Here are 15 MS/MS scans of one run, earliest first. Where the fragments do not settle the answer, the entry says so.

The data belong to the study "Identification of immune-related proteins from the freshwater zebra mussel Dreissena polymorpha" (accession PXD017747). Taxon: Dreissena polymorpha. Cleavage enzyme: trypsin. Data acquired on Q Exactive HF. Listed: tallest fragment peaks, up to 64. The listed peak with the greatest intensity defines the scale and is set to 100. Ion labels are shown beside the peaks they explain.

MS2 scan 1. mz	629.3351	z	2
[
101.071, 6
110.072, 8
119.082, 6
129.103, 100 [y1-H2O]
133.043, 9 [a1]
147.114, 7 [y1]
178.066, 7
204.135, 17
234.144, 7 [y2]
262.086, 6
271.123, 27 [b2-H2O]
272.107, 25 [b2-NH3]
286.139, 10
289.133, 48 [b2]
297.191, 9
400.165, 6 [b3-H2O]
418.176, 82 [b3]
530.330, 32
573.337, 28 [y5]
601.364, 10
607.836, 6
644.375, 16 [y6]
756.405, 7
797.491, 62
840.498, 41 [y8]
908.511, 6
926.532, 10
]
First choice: C[Carbamidomethyl]KEPVAPAK[Carbamyl]SK - probable, 85%
Modified residues: carbamidomethylation on C1 and carbamylation on K9; Precursor error: +0.7 ppm; Precursor neutral mass: 1256.656 Da

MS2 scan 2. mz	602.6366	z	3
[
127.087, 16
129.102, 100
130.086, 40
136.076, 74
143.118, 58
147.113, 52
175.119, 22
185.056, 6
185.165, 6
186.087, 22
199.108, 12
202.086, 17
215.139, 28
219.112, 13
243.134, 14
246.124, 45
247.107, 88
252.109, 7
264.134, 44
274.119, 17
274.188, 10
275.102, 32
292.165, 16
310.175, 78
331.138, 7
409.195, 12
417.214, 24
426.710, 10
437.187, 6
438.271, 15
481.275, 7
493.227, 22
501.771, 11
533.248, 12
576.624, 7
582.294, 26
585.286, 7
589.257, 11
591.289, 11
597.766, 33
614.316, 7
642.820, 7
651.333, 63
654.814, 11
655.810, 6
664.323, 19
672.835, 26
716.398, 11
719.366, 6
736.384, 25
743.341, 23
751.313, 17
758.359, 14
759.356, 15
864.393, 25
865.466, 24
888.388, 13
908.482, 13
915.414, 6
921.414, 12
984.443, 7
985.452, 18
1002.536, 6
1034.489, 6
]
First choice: no peptide assigned
Precursor neutral mass: 1804.888 Da

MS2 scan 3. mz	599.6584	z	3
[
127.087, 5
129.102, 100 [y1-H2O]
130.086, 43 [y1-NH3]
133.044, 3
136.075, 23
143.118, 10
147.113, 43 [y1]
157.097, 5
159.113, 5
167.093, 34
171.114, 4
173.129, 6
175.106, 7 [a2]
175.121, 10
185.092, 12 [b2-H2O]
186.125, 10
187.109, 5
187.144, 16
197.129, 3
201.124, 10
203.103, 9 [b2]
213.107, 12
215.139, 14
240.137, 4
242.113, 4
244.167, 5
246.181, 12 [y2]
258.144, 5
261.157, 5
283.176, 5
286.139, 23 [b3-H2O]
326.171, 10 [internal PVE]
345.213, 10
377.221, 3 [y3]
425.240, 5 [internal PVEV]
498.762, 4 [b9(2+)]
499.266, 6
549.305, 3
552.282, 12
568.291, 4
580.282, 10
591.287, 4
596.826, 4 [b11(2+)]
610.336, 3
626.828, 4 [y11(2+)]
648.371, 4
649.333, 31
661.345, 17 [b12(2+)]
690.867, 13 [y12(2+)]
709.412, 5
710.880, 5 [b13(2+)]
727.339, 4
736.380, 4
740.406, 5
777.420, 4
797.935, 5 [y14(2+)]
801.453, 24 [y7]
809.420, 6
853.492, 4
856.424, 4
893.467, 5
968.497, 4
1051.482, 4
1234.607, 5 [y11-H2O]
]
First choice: TTTIKDAAH[Carbamidomethyl]PVEVMVK - uncertain, 60% or TTTIK[Carbamidomethyl]DAAHPVEVMVK - outside chance, 10%
Precursor neutral mass: 1795.953 Da

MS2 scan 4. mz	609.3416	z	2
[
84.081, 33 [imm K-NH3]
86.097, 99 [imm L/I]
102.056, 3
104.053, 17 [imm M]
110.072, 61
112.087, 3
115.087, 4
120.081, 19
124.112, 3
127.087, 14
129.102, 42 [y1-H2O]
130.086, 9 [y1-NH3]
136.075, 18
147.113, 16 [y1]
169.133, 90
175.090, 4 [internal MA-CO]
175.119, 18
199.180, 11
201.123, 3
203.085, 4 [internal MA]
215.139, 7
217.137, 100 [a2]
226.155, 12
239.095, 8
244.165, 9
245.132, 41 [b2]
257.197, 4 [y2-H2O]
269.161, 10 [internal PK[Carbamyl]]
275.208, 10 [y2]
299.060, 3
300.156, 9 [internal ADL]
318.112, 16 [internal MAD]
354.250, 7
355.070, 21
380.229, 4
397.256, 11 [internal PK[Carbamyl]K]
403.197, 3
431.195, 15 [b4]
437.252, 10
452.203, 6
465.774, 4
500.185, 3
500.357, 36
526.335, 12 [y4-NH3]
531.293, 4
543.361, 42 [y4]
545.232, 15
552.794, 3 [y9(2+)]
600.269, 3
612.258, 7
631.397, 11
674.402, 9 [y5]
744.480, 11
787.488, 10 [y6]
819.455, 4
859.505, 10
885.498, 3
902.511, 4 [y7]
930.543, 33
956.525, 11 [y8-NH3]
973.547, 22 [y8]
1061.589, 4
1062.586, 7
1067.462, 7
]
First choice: IMADLMPK[Carbamyl]KK - probable, 85%
Modified residues: carbamylation on K8; Precursor error: +1.2 ppm; Precursor neutral mass: 1216.669 Da

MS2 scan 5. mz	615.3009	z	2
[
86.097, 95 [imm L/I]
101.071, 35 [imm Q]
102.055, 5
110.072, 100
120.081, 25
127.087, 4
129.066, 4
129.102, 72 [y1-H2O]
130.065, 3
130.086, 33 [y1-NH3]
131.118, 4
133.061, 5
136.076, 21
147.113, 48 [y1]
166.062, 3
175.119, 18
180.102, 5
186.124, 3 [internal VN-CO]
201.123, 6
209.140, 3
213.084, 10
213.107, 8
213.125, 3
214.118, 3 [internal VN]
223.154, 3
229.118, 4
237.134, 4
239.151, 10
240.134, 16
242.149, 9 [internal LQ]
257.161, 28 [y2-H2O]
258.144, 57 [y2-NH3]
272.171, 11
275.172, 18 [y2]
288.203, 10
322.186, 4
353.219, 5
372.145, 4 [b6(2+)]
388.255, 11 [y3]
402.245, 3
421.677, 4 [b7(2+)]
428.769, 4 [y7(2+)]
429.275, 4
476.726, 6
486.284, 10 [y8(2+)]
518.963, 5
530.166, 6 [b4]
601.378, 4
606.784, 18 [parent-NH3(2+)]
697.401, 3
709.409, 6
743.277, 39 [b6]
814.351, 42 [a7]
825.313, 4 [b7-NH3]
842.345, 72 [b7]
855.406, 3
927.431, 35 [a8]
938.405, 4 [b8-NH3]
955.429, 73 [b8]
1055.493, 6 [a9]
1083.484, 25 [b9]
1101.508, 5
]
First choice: C[Pyro-carbamidomethyl]DDRVNVLQK - favoured, 75%
Precursor neutral mass: 1228.587 Da

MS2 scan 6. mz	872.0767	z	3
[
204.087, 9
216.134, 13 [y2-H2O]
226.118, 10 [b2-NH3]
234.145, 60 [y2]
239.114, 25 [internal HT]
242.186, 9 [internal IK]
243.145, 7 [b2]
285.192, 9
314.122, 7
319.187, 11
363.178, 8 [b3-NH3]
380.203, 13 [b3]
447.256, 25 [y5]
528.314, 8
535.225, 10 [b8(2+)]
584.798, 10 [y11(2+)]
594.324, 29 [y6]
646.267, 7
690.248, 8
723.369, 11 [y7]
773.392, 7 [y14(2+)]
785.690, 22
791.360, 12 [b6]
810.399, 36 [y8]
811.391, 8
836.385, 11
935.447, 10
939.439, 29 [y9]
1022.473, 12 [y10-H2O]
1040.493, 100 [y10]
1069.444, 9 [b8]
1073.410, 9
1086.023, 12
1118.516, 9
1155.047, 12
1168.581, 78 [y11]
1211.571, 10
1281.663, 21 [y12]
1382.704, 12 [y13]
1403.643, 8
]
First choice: AK[Carbamyl]HTYM[Oxidation]YDYTIKTESEFGGVSK - uncertain, 60% or [Carbamyl]-AKHTYM[Oxidation]YDYTIKTESEFGGVSK - outside chance, 30%
Precursor neutral mass: 2613.208 Da

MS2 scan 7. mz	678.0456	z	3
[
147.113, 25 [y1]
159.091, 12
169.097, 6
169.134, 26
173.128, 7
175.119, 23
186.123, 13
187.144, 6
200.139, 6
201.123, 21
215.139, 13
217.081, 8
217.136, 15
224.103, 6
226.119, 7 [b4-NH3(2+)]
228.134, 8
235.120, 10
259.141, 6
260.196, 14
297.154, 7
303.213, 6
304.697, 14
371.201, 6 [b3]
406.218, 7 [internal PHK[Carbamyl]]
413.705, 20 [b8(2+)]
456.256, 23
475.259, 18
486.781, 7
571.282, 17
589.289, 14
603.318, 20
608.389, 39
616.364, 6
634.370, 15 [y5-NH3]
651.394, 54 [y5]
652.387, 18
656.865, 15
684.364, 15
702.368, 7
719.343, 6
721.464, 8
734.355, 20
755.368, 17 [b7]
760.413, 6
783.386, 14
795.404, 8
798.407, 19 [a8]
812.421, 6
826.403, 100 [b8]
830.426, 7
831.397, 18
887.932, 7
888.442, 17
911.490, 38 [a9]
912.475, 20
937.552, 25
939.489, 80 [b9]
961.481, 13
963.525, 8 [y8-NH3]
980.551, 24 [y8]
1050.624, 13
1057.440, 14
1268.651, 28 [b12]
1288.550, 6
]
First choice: VRDPETGAIITDIPHK[Carbamyl]VK - outside chance, 35%
Precursor neutral mass: 2031.115 Da

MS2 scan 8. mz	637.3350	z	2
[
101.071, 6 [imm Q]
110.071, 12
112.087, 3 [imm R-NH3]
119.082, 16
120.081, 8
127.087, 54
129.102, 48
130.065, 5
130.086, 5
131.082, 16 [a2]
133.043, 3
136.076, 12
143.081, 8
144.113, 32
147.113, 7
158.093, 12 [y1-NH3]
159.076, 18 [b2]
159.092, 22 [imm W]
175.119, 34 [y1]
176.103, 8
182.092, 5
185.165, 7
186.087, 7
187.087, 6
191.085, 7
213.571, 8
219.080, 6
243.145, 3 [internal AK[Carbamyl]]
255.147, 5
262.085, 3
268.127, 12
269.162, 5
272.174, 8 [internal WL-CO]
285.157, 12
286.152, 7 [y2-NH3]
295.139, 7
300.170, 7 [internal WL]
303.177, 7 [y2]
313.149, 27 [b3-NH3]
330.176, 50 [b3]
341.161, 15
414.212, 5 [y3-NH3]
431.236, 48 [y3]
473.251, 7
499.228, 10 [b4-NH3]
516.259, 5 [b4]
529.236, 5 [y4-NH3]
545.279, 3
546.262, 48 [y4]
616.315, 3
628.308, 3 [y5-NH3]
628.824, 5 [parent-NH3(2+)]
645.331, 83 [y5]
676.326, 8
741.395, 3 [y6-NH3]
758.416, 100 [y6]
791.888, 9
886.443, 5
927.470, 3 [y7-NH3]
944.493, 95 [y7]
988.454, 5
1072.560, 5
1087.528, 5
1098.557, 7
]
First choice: SAK[Carbamyl]WLVDQQR - probable, 90%
Modified residues: carbamylation on K3; Precursor error: -1.6 ppm; Precursor neutral mass: 1272.655 Da

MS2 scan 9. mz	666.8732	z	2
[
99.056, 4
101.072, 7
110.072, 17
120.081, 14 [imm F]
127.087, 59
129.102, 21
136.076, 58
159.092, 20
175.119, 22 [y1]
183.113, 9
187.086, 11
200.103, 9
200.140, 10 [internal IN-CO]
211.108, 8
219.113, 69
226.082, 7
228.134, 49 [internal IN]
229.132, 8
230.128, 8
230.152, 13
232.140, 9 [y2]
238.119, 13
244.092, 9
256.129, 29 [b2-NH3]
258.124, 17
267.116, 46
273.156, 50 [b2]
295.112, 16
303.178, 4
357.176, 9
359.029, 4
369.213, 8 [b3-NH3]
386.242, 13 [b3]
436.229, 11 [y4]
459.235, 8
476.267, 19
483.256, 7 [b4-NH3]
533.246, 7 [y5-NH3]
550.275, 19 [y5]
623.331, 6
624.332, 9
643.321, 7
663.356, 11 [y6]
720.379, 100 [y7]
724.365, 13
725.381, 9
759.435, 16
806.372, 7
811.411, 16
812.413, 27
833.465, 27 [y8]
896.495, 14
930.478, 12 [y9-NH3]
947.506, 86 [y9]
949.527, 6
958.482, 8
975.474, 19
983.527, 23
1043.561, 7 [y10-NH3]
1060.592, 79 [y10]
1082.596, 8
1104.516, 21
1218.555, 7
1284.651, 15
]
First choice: TK[Carbamyl]INIGINGFGR - probable, 85%
Modified residues: carbamylation on K2; Precursor error: +0.6 ppm; Precursor neutral mass: 1331.732 Da

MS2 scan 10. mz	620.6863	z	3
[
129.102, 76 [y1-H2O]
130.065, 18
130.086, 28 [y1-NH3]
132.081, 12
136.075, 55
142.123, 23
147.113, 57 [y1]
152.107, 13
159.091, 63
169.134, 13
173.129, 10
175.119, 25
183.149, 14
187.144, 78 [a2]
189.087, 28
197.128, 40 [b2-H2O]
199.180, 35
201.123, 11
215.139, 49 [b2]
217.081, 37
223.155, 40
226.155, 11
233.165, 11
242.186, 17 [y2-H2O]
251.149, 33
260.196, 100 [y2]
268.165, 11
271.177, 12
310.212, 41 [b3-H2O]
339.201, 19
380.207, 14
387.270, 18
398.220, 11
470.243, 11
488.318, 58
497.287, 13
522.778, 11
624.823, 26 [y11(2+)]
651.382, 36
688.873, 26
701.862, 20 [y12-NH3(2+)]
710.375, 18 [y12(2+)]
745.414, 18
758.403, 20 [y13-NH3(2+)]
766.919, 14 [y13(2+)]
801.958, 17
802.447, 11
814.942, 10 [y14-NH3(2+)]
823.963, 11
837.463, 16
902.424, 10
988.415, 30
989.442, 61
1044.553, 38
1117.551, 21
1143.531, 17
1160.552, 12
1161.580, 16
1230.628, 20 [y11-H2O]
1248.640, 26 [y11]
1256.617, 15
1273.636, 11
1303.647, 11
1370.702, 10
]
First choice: LTLIK[Carbamyl]SSIDRDISDLK - uncertain, 40%
Precursor neutral mass: 1859.037 Da

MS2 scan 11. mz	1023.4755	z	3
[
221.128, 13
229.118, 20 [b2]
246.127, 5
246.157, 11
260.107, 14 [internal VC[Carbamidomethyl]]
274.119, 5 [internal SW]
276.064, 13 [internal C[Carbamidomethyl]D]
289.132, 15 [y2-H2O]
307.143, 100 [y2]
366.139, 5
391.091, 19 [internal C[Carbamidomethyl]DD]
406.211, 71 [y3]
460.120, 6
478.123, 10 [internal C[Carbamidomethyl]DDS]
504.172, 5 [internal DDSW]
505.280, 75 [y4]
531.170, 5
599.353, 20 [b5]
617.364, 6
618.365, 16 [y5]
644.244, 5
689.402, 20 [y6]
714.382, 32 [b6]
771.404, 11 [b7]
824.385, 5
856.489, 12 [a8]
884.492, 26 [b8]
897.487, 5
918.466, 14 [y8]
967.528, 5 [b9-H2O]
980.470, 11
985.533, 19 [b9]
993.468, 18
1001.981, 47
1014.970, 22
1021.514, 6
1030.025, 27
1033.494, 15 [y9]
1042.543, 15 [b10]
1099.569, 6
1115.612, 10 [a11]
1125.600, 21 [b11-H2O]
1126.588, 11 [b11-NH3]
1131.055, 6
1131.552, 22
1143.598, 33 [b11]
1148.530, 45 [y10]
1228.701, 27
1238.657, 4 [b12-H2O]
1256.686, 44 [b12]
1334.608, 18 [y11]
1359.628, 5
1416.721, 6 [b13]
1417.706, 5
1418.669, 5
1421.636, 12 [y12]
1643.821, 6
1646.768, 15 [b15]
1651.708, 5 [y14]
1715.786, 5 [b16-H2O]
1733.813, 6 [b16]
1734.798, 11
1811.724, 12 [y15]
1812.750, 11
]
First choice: VEITRN[Deamidated]GLTGTIC[Carbamidomethyl]DDSWDDNDAIVVC[Carbamidomethyl]K at M+1 - probable, 90%
Modified residues: deamidation on N6, carbamidomethylation on C13 and carbamidomethylation on C26; Precursor neutral mass: 3067.405 Da (M+1 peak)

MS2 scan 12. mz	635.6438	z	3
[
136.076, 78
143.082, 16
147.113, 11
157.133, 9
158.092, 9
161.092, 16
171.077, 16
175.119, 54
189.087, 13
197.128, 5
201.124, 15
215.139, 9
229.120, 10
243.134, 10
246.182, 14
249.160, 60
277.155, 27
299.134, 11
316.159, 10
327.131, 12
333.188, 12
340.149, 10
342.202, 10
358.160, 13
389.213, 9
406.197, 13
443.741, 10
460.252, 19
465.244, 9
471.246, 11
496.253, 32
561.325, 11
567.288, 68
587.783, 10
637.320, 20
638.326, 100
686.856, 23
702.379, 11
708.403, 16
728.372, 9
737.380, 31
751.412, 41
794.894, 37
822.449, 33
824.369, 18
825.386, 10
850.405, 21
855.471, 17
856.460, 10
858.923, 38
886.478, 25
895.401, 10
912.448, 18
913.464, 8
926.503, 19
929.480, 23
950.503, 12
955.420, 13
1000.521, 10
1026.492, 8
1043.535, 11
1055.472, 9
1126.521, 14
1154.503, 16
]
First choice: not identified
Precursor neutral mass: 1903.910 Da

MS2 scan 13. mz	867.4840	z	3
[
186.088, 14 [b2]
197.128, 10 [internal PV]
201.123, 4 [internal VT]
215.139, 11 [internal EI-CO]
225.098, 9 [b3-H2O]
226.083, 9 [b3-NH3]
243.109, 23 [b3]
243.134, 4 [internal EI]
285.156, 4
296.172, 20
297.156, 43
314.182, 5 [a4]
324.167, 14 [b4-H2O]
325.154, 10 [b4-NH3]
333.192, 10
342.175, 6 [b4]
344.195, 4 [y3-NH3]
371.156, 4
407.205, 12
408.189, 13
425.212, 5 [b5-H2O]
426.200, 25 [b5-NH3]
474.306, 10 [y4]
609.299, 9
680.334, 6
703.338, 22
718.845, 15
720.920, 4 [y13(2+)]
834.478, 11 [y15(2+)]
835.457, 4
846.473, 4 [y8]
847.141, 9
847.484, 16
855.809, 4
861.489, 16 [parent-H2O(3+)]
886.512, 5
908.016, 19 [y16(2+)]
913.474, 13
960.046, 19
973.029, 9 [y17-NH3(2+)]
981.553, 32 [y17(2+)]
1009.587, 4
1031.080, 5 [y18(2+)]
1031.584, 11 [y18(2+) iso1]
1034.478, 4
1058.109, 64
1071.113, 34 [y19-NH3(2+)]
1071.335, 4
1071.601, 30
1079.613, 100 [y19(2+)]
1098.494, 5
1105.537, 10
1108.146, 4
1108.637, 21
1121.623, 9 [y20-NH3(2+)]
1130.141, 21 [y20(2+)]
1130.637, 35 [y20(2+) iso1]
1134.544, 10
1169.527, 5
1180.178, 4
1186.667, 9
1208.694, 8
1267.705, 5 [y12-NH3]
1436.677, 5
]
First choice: QGGVTPVFFNIRPK[Carbamyl]AVGVSEISVR - uncertain, 40%
Precursor neutral mass: 2599.430 Da

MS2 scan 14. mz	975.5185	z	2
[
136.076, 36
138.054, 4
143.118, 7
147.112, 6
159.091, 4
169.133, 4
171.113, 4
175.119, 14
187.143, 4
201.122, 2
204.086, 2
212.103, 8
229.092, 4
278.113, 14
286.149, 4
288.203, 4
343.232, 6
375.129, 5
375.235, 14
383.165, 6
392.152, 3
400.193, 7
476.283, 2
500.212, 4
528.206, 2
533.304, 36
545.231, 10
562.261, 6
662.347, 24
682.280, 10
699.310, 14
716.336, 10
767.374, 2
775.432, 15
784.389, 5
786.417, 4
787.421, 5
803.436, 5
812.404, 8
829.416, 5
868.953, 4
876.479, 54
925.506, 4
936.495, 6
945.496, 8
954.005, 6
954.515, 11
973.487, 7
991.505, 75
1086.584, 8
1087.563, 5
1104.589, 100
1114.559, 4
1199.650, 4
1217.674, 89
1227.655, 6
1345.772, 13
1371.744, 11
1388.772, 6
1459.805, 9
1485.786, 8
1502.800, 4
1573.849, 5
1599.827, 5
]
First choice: no confident match
Precursor neutral mass: 1949.022 Da

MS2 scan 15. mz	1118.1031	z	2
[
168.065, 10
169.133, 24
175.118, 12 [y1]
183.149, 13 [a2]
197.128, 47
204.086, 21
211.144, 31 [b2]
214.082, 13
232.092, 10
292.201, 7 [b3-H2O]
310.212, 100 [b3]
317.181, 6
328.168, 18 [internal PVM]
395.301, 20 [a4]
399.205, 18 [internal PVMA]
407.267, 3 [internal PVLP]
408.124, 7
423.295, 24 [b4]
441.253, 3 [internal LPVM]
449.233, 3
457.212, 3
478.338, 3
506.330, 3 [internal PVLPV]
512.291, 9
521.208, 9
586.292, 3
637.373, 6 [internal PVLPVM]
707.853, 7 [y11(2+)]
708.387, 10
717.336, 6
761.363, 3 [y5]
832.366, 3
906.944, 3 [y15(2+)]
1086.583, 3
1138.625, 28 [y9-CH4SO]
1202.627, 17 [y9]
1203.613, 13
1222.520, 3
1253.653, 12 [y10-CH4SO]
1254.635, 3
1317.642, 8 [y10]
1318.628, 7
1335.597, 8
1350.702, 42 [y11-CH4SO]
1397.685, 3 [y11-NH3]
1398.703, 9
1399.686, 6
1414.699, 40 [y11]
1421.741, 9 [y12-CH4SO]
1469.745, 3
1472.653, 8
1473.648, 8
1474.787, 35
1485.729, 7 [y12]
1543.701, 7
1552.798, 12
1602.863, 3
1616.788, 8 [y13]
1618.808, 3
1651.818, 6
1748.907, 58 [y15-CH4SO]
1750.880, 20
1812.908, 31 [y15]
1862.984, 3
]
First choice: IPVLPVMAPN[Deamidated]SQLLLYYM[Oxidation]R - favoured, 80% or IPVLPVMAPNSQ[Deamidated]LLLYYM[Oxidation]R - outside chance, 15%
Precursor neutral mass: 2234.192 Da